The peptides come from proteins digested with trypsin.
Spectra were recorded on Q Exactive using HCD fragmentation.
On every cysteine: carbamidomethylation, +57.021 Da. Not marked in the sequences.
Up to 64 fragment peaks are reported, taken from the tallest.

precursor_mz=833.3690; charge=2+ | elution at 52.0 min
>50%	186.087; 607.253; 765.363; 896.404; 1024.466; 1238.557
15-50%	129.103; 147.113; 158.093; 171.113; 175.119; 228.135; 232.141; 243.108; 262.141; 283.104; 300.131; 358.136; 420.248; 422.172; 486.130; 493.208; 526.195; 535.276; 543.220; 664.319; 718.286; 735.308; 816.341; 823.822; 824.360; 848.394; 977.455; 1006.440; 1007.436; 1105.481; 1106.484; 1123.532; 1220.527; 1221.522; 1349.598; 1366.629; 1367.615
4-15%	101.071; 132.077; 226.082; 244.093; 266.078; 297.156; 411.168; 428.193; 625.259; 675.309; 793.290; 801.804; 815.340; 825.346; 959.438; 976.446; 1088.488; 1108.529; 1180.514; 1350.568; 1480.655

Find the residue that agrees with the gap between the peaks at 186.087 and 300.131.
The peaks are 114.044 apart, matching asparagine (N) with residue mass 114.043.

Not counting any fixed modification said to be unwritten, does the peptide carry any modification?
No, none.

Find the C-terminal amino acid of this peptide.
Lysine, written K.

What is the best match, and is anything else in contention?
- NANQDVQMTEDSSVK (prob. 0.99)

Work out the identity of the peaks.
147.113 = y1 | 420.248 = y4 | 535.276 = y5 | 664.319 = y6 | 765.363 = y7 | 896.404 = y8 | 1024.466 = y9 | 1123.532 = y10 | 1238.557 = y11 | 1366.629 = y12 | 1480.655 = y13 | 186.087 = b2 | 300.131 = b3 | 428.193 = b4 | 543.220 = b5 | 129.103 = y1-H2O | 1006.440 = y9-H2O | 1007.436 = y9-NH3 | 1106.484 = y10-NH3 | 1220.527 = y11-H2O | 1221.522 = y11-NH3 | 1349.598 = y12-NH3 | 675.309 = y12-NH3++ | 283.104 = b3-NH3 | 411.168 = b4-NH3 | 526.195 = b5-NH3 | 625.259 = b6-NH3 | 158.093 = a2 | 824.360 = prec-H2O++ | 243.108 = int. NQ | 244.093 = int. QD | 358.136 = int. NQD | 101.071 = imm Q
Likely interfering peptide: LGGSEDEQIQNACDK/2 at m/z 832.37, with 171.113 = b2 | 228.135 = b3 | 262.141 = y2 | 422.172 = y3 | 493.208 = y4 | 607.253 = y5 | 735.308 = y6 | 816.341 = b8 | 848.394 = y7